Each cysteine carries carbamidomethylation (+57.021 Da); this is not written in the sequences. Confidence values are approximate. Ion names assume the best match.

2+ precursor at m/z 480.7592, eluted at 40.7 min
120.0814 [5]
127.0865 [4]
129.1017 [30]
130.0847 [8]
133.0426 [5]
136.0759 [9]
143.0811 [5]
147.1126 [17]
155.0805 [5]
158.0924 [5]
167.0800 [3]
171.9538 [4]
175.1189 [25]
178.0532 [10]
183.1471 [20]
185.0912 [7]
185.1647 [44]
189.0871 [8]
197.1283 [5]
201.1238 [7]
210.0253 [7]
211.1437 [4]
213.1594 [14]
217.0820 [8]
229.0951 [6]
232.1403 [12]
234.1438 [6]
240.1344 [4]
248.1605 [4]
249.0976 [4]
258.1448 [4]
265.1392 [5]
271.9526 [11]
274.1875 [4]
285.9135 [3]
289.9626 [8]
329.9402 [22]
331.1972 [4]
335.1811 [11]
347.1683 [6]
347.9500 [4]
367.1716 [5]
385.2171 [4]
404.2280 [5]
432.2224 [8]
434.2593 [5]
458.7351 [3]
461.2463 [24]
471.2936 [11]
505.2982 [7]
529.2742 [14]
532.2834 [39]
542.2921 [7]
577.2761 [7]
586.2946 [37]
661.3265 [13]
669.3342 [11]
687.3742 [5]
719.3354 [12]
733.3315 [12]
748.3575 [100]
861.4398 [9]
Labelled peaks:
175.1189: y1 +R
404.2280: y4 +SAA
461.2463: y5 +G
532.2834: y6 +A
661.3265: y7 +E
748.3575: y8 +S
861.4398: y9 +L
213.1594: b2 +VL
158.0924: y1-NH3
185.1647: a2
Best candidate: VLSEAGSAAR
Posterior probability: 99%
Modifications: none; Formula: C39H69N13O15; Error: +0.2 ppm; Matched intensity: 39%; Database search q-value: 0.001; Protein: Zinc finger protein Rlf (RLF, Q13129); Position in protein: 1397-1406; Order not shown by the fragments: S7-A9

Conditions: Sample from Homo sapiens. Protein cleavage by trypsin. Note that the instrument was Q Exactive.